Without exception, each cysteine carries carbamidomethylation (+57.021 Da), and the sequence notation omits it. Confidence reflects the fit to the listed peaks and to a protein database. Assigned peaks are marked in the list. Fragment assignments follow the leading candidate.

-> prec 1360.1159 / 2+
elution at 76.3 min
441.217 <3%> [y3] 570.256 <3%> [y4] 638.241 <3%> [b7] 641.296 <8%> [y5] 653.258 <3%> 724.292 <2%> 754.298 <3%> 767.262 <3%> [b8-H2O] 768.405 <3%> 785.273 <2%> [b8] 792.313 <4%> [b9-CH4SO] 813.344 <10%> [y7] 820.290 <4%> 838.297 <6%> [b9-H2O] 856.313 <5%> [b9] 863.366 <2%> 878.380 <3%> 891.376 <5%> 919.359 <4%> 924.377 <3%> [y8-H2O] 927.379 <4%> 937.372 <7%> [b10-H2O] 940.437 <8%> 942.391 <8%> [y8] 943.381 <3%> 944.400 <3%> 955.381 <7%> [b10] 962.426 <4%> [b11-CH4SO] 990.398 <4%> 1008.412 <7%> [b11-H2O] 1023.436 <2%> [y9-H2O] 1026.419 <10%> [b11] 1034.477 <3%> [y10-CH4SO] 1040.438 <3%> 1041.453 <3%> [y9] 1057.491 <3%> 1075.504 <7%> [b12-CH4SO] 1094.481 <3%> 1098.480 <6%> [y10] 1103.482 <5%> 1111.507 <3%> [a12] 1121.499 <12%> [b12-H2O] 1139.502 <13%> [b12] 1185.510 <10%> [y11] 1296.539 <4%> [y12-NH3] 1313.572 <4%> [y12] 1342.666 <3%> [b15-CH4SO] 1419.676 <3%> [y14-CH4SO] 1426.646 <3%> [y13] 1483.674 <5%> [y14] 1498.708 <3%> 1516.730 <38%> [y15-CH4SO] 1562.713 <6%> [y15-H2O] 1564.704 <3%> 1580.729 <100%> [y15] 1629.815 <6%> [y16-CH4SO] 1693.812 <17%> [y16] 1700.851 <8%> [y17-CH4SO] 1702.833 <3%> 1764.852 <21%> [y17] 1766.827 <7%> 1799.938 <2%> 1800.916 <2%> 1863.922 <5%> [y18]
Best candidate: GGSTGYDM[+15.9949]AVALPGLQSGVEGDAEM[+15.9949]FK
Chance of being right: 0.99
PTMs: oxidation on M8 and oxidation on M25
Calculated monoisotopic mass: 2718.2153 Da
Protein: Manganese stabilising protein (PsbO, D8LG03)
Location: 239-265
Species: Ectocarpus siliculosus
Precursor neutral mass: 2718.217 Da

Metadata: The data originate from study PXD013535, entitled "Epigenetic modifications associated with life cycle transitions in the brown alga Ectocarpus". The biological source of the sample is Ectocarpus siliculosus. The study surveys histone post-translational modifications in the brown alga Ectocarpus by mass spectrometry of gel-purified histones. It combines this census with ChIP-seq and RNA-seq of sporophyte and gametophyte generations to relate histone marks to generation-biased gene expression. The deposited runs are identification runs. Sample details: strain: Ec32; material: histones from isolated nuclei; extract: acid-extracted histones, SDS-PAGE gel band, protease digest. Proteolysis was carried out with trypsin. Instrument used: Q Exactive HF-X. Fragmentation used: HCD.